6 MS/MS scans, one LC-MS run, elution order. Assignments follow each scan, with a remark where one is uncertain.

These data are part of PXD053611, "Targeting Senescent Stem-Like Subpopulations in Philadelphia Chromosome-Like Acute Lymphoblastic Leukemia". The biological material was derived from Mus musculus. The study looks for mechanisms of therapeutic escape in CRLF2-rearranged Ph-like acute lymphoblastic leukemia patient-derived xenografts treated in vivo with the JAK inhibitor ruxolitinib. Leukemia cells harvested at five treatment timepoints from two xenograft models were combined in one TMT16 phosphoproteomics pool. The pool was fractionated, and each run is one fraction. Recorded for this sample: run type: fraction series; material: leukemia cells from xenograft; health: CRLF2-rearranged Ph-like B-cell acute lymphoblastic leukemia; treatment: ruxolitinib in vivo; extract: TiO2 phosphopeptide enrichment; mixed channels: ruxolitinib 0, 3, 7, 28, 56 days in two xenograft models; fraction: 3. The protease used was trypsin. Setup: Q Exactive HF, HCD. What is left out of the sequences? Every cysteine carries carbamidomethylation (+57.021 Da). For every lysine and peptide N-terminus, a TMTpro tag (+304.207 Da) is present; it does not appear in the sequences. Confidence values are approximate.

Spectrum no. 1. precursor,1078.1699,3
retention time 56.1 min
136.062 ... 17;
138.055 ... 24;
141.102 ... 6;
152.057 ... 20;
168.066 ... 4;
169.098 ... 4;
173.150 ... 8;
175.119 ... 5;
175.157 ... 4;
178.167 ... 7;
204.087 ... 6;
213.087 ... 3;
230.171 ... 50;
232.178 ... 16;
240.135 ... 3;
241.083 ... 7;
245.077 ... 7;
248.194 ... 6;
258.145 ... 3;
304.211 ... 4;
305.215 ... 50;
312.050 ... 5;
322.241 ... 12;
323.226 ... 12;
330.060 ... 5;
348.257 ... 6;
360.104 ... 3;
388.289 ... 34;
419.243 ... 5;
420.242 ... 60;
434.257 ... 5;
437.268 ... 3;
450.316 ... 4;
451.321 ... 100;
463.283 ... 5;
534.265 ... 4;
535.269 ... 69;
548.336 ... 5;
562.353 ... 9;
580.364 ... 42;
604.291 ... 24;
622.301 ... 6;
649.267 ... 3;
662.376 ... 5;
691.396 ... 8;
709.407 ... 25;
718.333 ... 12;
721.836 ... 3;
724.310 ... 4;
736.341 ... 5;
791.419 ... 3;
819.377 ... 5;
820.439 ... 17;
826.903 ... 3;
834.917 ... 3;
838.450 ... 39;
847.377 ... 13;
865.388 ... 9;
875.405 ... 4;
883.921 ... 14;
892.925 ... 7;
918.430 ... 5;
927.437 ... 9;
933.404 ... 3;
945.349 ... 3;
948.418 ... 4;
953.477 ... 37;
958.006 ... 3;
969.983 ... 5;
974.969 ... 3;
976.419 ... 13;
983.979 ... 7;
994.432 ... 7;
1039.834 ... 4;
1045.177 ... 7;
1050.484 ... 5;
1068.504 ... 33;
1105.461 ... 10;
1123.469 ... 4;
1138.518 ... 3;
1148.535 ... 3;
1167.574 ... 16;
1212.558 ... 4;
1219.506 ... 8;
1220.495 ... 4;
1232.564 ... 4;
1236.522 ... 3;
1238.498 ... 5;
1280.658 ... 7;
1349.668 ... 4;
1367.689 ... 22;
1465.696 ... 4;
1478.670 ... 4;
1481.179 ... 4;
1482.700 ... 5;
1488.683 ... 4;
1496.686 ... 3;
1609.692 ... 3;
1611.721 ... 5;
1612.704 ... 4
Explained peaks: 451.321 is y1 +K; 580.364 is y2 +E; 709.407 is y3 +E; 838.450 is y4 +E; 953.477 is y5 +D; 1068.504 is y6 +D; 1167.574 is y7 +V; 1280.658 is y8 +L; 1367.689 is y9 +S; 958.006 is y11++ +KD; 420.242 is b1 +D; 535.269 is b2 +D; 945.349 is b5 +S[+79.9663]NE; 976.419 is b11++; 562.353 is y2-H2O; 691.396 is y3-H2O; 820.439 is y4-H2O; 1050.484 is y6-H2O; 1349.668 is y9-H2O; 1465.696 is y10-NH3; 604.291 is b3-H3PO4; 718.333 is b4-H3PO4; 847.377 is b5-H3PO4; 1105.461 is b7-H3PO4; 1219.506 is b8-H3PO4; 883.921 is b10-H3PO4++; 927.437 is b11-H3PO4++; 983.979 is b12-H3PO4++; 1148.535 is b15-H3PO4++; 1045.177 is precursor-H3PO4+++; 245.077 is int(DE); 360.104 is int(DDE); 548.336 is int(KD); 662.376 is int(NKD); 791.419 is int(ENKD); 305.215 is cleaved tag
Match: DDS[+79.9663]NEEENKDSLVDDEEEK as its M+1 isotope
Probability: 70%
Could also be: DDSNEEENKDS[+79.9663]LVDDEEEK as its M+1 isotope [30%]
The site of the modification is ambiguous.

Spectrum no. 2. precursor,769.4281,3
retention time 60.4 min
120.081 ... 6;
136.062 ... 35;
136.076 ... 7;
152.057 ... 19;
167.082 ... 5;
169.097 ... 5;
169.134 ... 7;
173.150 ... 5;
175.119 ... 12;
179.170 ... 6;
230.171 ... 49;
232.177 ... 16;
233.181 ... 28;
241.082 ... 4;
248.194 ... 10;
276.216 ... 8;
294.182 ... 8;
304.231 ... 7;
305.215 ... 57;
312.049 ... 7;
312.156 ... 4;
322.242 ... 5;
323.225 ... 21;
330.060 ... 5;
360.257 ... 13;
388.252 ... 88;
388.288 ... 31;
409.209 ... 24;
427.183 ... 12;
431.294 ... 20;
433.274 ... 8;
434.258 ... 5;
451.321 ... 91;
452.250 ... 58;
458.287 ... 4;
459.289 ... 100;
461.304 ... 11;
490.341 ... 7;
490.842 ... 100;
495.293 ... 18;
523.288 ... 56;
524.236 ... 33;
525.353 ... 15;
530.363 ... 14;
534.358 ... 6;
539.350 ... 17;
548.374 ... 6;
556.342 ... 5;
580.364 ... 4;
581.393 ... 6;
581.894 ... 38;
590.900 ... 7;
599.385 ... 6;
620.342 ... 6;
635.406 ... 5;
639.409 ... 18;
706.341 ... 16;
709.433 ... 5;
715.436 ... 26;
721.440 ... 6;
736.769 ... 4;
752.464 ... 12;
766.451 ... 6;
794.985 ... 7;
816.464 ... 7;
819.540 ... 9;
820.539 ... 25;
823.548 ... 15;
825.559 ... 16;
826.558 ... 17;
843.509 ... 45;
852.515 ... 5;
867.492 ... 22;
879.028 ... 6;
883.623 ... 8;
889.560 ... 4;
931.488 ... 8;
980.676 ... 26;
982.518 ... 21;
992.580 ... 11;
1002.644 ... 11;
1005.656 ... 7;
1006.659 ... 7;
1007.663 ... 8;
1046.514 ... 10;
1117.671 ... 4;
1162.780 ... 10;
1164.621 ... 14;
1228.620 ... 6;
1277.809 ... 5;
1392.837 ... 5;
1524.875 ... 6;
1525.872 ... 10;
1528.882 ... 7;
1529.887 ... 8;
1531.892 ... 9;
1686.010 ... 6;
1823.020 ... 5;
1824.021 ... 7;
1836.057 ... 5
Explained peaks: none made
Match: no reliable match

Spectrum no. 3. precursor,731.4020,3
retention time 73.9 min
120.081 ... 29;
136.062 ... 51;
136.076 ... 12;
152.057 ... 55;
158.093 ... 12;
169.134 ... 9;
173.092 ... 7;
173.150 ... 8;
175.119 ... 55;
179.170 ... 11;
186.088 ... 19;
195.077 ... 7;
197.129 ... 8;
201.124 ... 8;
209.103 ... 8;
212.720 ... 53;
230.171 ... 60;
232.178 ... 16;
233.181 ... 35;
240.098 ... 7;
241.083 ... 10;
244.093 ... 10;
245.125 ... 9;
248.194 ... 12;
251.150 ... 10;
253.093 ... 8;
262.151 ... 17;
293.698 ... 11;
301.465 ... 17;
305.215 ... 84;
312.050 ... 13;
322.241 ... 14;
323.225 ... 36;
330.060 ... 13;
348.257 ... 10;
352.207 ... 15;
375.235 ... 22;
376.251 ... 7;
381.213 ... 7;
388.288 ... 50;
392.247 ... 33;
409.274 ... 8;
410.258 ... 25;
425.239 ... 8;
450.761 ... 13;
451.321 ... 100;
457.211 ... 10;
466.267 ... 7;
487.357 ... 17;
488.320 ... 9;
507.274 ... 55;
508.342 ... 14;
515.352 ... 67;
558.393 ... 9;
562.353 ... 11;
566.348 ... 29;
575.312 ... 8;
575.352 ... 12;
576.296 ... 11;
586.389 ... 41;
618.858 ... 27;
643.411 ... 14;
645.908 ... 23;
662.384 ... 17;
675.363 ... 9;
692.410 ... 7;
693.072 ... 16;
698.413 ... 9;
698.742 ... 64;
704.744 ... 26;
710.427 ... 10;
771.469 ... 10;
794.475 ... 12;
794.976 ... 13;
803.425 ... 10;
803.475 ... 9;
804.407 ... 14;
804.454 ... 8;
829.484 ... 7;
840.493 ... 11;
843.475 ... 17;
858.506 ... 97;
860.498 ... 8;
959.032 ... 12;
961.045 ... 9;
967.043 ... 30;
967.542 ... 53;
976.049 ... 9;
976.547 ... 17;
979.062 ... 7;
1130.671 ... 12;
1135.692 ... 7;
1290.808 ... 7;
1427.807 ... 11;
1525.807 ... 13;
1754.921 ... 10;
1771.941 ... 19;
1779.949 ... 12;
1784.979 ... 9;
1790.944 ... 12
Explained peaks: 175.119 is y1 +R; 262.151 is y2 +S; 375.235 is y3 +L; 488.320 is y4 +L; 575.352 is y5 +S; 662.384 is y6 +S; 858.506 is y8 +PV; 1290.808 is y9 +K; 645.908 is y9++; 710.427 is y10++ +E; 803.475 is y12++ +SV; 158.093 is y1-NH3; 245.125 is y2-NH3; 840.493 is y8-H2O; 794.475 is y12-H2O++; 576.296 is b3-H3PO4; 675.363 is b4-H3PO4; 804.407 is b5-H3PO4; 618.858 is b6-H3PO4++; 860.498 is b11-H3PO4++; 698.742 is precursor-H3PO4+++; 305.215 is cleaved tag; 794.976 is y12-H2O++ isotope
Match: S[+79.9663]N[+0.9840]SVEKPVSSLLSR
Probability: 90%
Theoretical neutral mass: 2191.1747 Da
Cleavages seen: 10 of 13

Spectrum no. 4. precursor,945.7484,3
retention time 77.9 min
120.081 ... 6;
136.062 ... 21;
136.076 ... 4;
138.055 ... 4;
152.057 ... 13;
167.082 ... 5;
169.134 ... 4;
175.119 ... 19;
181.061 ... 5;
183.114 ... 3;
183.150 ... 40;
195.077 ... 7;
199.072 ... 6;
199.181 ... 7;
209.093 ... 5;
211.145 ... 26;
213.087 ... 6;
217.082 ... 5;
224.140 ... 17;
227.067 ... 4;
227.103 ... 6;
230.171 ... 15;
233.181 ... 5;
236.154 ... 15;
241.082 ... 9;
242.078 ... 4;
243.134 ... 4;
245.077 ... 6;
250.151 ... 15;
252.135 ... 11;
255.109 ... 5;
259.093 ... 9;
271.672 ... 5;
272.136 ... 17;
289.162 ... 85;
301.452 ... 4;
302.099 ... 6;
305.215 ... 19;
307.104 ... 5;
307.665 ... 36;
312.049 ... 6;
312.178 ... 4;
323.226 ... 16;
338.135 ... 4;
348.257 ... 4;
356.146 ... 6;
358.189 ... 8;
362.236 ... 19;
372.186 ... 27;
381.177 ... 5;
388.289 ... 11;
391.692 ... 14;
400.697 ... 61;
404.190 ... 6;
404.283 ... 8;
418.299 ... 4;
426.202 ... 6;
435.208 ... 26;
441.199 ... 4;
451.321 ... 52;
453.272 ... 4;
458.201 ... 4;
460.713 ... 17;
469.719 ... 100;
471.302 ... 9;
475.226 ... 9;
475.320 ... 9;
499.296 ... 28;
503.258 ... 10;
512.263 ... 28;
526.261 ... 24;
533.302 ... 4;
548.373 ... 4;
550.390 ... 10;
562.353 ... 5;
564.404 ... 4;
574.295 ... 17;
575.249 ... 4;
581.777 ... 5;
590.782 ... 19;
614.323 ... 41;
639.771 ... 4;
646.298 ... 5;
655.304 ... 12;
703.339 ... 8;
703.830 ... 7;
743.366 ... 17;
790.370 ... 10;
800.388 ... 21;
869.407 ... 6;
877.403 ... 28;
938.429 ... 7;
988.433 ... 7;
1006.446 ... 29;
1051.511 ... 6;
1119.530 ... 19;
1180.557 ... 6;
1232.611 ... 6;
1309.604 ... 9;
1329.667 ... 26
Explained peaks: 175.119 is y1 +R; 289.162 is y2 +N; 404.190 is y3 +D; 475.226 is y4 +A; 574.295 is y5 +V; 703.339 is y6 +E; 790.370 is y7 +S; 877.403 is y8 +S; 1006.446 is y9 +E; 1119.530 is y10 +I; 1232.611 is y11 +L; 1329.667 is y12 +P; 362.236 is b1 +G; 499.296 is b2 +H; 250.151 is b2++; 614.323 is b3 +D; 307.665 is b3++; 743.366 is b4 +E; 372.186 is b4++; 800.388 is b5 +G; 400.697 is b5++; 272.136 is y2-NH3; 458.201 is y4-NH3; 988.433 is y9-H2O; 391.692 is b5-H2O++; 869.407 is b6-H3PO4; 435.208 is b6-H3PO4++; 575.249 is b8-H3PO4++; 639.771 is b9-H3PO4++; 471.302 is a2; 183.150 is int(PL-CO); 199.072 is int(ES-H2O); 209.093 is int(EP-H2O); 211.145 is int(PL); 217.082 is int(ES); 227.067 is int(DE-H2O); 227.103 is int(EP); 241.082 is int(EE-H2O); 243.134 is int(LE); 245.077 is int(DE); 259.093 is int(EE); 302.099 is int(DEG); 338.135 is int(EEP-H2O); 356.146 is int(EEP); 453.272 is int(EPLI); 305.215 is cleaved tag
Match: GHDEGS[+79.9663]S[+79.9663]LEEPLIESSEVADNR as its M+1 isotope
Probability: 99%
Theoretical neutral mass: 2833.2017 Da
Cleavages seen: 17 of 21
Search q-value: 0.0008

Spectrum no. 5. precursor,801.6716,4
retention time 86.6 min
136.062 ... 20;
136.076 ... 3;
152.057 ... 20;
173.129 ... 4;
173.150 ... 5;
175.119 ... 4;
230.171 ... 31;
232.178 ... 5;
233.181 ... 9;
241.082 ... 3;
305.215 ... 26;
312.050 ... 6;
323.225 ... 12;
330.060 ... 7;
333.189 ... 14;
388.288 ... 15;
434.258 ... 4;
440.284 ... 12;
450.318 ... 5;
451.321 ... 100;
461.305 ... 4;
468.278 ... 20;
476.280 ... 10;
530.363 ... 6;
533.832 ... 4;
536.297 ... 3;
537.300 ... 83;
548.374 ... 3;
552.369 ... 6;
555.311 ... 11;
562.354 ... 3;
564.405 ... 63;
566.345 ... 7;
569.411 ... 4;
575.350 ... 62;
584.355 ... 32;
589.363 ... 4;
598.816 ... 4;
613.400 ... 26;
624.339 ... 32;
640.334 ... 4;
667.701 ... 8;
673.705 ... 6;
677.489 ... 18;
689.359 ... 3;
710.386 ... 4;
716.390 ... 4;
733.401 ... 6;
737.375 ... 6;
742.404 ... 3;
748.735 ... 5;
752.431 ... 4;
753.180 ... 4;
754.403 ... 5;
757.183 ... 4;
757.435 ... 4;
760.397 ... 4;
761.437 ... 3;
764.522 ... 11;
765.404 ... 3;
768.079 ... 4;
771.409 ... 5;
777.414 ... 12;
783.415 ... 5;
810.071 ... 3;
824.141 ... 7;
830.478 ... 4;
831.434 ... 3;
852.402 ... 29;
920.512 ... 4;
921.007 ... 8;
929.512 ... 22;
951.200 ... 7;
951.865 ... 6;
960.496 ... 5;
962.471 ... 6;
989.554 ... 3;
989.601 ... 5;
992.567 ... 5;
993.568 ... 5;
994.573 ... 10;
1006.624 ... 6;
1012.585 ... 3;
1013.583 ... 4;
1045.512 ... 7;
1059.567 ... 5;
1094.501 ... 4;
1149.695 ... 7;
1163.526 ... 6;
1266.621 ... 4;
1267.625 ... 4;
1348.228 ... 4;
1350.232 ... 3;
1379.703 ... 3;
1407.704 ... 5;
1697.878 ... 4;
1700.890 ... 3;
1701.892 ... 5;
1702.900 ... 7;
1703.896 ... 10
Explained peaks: 451.321 is y1 +K; 564.405 is y2 +L; 677.489 is y3 +L; 764.522 is y4 +S; 1006.624 is y6 +QN; 754.403 is y10++; 555.311 is y11+++ +R; 929.512 is y13++ +PP; 468.278 is b1 +Y; 989.601 is y6-NH3; 920.512 is y13-H2O++; 921.007 is y13-NH3++; 537.300 is b2-H3PO4; 533.832 is b4-H3PO4++; 624.339 is b5-H3PO4++; 440.284 is a1; 737.375 is int(PPRWAE); 136.076 is imm Y; 305.215 is cleaved tag
Match: YS[+79.9663]PKT[+79.9663]PPRWAEDQNSLLK as its M+1 isotope
Probability: 99%
Theoretical neutral mass: 3201.6447 Da
Cleavages seen: 9 of 17
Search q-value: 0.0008

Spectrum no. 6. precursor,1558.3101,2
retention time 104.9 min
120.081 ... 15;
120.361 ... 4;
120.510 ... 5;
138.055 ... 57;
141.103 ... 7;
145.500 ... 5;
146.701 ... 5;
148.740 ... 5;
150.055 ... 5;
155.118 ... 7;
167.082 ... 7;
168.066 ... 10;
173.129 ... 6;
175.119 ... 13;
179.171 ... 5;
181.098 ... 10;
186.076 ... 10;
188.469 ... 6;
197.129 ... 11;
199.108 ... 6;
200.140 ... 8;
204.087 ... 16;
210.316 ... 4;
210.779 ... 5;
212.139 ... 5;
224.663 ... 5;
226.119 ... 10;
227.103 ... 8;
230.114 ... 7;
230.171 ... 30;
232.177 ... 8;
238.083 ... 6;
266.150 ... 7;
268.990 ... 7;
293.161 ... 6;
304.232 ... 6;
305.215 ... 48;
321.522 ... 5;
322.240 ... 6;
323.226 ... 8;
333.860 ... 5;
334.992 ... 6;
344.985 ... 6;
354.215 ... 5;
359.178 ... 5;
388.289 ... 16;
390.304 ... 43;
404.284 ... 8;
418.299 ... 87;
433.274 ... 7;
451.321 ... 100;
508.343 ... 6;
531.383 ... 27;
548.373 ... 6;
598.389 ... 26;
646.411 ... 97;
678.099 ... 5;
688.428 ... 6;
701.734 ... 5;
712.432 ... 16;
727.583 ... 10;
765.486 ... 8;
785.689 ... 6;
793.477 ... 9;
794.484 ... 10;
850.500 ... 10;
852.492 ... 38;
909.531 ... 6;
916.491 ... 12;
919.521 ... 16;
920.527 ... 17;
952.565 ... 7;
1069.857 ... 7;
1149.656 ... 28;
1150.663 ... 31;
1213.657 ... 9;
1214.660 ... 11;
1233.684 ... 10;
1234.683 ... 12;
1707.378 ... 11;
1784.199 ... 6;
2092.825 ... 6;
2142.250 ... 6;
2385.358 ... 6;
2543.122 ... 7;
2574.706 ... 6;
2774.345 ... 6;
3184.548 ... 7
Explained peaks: 451.321 is y1 +K; 598.389 is y2 +F; 712.432 is y3 +N; 916.491 is y5 +GM[+15.9949]; 1213.657 is y8 +PTV; 418.299 is b1 +L; 531.383 is b2 +L; 646.411 is b3 +D; 793.477 is b4 +F; 850.500 is b5 +G; 852.492 is y5-CH4SO; 1149.656 is y8-CH4SO; 919.521 is b6-H3PO4; 390.304 is a1; 765.486 is a4; 120.081 is imm F; 305.215 is cleaved tag; 794.484 is b4 isotope; 920.527 is b6-H3PO4 isotope; 1150.663 is y8-CH4SO isotope; 1214.660 is y8 isotope
Match: LLDFGS[+79.9663]LSN[+0.9840]LQVTQPTVGM[+15.9949]NFK as its M+1 isotope
Probability: 35%
Could also be: LLDFGS[+79.9663]LSNLQ[+0.9840]VTQPTVGM[+15.9949]NFK as its M+1 isotope [25%]; LLDFGS[+79.9663]LSNLQVTQ[+0.9840]PTVGM[+15.9949]NFK as its M+1 isotope [20%]; LLDFGS[+79.9663]LSNLQVTQPTVGM[+15.9949]NFK as its M+2 isotope [5%]
A deamidated peptide is hard to tell from a heavier isotope of the unmodified one.